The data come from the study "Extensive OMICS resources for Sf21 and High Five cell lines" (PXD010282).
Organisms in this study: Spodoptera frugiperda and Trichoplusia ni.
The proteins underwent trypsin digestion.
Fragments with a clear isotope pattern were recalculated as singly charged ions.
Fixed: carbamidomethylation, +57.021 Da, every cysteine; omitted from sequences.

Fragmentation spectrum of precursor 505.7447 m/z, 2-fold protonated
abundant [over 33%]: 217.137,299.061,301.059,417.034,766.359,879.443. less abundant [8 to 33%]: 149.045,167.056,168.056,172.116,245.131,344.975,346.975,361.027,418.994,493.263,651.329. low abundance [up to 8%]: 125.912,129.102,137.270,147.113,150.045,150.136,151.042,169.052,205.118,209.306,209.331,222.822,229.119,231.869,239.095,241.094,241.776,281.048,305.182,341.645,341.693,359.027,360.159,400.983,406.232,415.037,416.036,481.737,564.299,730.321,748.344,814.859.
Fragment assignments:
mz,ion
129.102,y1-H2O
147.113,y1
217.137,a2
229.119,int LD
245.131,b2
305.182,y3
360.159,b3
406.232,y4
493.263,y5
564.299,y6
651.329,y7
748.344,y8-H2O
766.359,y8
879.443,y9
Best match: MLDSASTSAK (high, 99%)
Modified residues: none; Monoisotopic mass: 1009.4750 Da; Error: -0.2 ppm; Backbone bonds with an ion: 8 of 9; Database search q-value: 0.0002; Organism: Trichoplusia ni; Residues whose order the peaks leave open: S8-A9